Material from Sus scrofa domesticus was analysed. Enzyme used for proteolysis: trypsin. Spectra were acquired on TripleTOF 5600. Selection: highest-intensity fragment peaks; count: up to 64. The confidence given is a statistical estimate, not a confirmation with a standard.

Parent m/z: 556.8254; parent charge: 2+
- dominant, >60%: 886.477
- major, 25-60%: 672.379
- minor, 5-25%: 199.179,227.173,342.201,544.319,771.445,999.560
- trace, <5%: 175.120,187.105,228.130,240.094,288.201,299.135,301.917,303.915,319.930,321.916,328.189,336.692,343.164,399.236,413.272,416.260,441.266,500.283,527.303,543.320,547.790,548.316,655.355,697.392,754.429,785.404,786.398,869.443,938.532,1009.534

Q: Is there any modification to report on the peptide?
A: None to report.

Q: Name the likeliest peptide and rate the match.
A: LLDVQQQLR
Probability: 0.99

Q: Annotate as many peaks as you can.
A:
175.120 → y1
199.179 → a2
227.173 → b2
288.201 → y2
328.189 → internal LDV
336.692 → y5²⁺
342.201 → b3
343.164 → internal DVQ
399.236 → y3-NH3
413.272 → a4
416.260 → y3
441.266 → b4
500.283 → y8²⁺
527.303 → y4-NH3
544.319 → y4
548.316 → parent-NH3²⁺
655.355 → y5-NH3
672.379 → y5
697.392 → b6
754.429 → y6-NH3
771.445 → y6
869.443 → y7-NH3
886.477 → y7
938.532 → b8
999.560 → y8

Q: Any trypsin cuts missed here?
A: Count: 0.

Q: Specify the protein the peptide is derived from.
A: Coiled-coil domain-containing protein 136 isoform X3 (A0A480JSN0), residues 489 to 497; number of other genes with the same peptide: 12.